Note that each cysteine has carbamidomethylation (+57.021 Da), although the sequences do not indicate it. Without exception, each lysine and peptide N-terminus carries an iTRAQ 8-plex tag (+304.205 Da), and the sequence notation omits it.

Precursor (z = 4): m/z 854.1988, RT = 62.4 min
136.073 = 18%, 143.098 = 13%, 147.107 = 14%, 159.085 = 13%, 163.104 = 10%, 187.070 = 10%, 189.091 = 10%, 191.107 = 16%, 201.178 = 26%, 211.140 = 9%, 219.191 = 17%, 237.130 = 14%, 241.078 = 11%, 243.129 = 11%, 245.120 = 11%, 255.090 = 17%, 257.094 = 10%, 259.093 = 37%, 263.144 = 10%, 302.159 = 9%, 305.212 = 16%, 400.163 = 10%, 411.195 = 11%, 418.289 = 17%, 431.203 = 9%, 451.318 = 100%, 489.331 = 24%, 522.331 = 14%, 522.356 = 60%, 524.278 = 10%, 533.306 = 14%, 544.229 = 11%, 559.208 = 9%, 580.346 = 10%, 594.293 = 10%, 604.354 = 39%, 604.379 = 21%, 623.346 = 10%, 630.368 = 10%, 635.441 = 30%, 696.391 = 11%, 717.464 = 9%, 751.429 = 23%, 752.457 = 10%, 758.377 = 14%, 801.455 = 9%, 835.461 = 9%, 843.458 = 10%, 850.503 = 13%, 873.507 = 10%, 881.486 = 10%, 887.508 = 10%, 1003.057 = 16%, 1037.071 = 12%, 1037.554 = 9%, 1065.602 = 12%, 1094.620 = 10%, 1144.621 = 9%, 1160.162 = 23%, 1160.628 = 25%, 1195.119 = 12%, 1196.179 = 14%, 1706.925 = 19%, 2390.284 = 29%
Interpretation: LAN(deam)FVNTPLYVVHVMSIDAMEEIAK
Estimated confidence: probable
Calculated mass: 3412.8236 Da
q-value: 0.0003
Neutral mass: 3412.766 Da
Assignments: 451.318 -> y1, 522.356 -> y2, 635.441 -> y3, 418.289 -> b1, 489.331 -> b2, 604.354 -> b3, 751.429 -> b4, 850.503 -> b5, 1065.602 -> b7, 887.508 -> b13^2+, 2390.284 -> b19, 1144.621 -> b8-H2O, 1037.071 -> b16-H2O^2+, 1037.554 -> b16-NH3^2+, 305.212 -> intact tag

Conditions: The sample was sourced from Arachis hypogaea. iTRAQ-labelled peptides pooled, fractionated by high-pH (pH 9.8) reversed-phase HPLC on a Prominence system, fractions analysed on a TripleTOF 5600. Experimental condition: run type: fraction series; material: shell; extract: high-pH reversed-phase peptide fraction; itraq channels: mixed treatment conditions. Protease used: trypsin. Acquisition was done on TripleTOF 5600.